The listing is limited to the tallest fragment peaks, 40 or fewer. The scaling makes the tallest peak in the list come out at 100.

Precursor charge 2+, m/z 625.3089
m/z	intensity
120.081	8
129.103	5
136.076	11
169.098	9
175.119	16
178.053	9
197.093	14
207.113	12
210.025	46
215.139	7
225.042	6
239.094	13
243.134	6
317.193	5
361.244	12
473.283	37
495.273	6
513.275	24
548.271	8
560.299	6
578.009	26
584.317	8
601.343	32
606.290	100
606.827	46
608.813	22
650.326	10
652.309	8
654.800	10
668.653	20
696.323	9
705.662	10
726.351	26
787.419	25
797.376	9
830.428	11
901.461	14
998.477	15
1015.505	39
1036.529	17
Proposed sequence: SFNNWQGVAAR (firm)
Mods: none; Molecular formula: C55H80N18O16; Calculated monoisotopic mass: 1248.6000 Da; Error: +2.6 ppm; Explained intensity: 29%; Bonds covered: 7 of 10; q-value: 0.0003; Protein: Transmembrane 9 superfamily member (CHLRE_12g494350v5, A0A2K3D1S0); Residues: 454-464; Organism: Chlamydomonas reinhardtii; Measured neutral mass: 1248.603 Da
Labelled peaks: y9 (1015.51), y5 (473.28), y6 (601.34), y7 (787.42), y1 (175.12), y9-17 (998.48), y8 (901.46), a2 (207.11), y6-17 (584.32), imm. F (120.08), y3 (317.19)

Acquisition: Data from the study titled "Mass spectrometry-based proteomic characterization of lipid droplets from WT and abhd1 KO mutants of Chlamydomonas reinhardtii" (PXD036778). The sample originates from Chlamydomonas reinhardtii. Sample conditions: material: isolated lipid droplets; treatment: nitrogen starvation; genotype: abhd1-2 knockout. Proteolysis: trypsin. Tandem mass spectra were obtained on Q Exactive HF.